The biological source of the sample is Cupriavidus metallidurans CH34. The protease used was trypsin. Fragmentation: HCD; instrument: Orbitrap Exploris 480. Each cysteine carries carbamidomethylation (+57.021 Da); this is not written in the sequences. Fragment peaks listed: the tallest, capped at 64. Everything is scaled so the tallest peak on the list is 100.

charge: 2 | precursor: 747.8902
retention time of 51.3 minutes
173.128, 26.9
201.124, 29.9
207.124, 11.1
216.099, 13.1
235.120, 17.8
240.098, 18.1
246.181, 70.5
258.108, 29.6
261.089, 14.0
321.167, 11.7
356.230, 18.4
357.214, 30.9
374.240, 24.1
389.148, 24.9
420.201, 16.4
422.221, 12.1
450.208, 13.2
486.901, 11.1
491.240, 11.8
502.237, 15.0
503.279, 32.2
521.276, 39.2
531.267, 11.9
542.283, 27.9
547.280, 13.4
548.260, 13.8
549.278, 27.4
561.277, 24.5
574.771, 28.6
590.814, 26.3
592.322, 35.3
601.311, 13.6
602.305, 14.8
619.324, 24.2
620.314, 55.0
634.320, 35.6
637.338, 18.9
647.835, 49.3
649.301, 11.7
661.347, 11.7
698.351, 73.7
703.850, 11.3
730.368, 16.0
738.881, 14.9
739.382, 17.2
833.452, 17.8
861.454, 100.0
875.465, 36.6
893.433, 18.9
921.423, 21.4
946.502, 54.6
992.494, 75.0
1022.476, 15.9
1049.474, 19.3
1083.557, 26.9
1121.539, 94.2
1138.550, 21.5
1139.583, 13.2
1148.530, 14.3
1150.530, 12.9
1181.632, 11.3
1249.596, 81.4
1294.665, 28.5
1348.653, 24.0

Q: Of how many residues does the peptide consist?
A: The peptide has 14 residues.

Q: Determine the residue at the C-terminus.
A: It is lysine (K).

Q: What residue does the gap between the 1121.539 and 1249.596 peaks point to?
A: The gap is 128.057, which matches glutamine (Q), residue mass 128.059.

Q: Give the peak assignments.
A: 246.181 y2 +VK, 374.240 y3 +Q, 503.279 y4 +E, 634.320 y5 +M, 875.465 y7 +QI, 946.502 y8 +A, 1083.557 y9 +H, 542.283 y9++, 590.814 y10++ +P, 619.324 y11++ +G, 1294.665 y12 +G, 647.835 y12++, 698.351 y13++ +T, 201.124 b2 +VT, 549.278 b6, 620.314 b7 +A, 861.454 b9 +QI, 992.494 b10 +M, 1121.539 b11 +E, 561.277 b11++, 1249.596 b12 +Q, 1348.653 b13 +V, 356.230 y3-H2O, 357.214 y3-NH3, 531.267 b6-H2O, 602.305 b7-H2O, 730.368 b8-H2O, 422.221 b9-H2O++, 173.128 a2, 592.322 a7, 738.881 precursor-H2O++, 739.382 precursor-NH3++, 207.124 int PH-CO, 216.099 int TGG, 235.120 int PH, 240.098 int EQ-H2O, 258.108 int EQ, 261.089 int ME, 389.148 int MEQ

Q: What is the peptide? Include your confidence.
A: VTGGPHAQIMEQVK (confident, 99%)

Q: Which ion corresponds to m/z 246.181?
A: The ion y2 gives the peak at m/z 246.181; it corresponds to the last 2 residues (VK), charge 1+.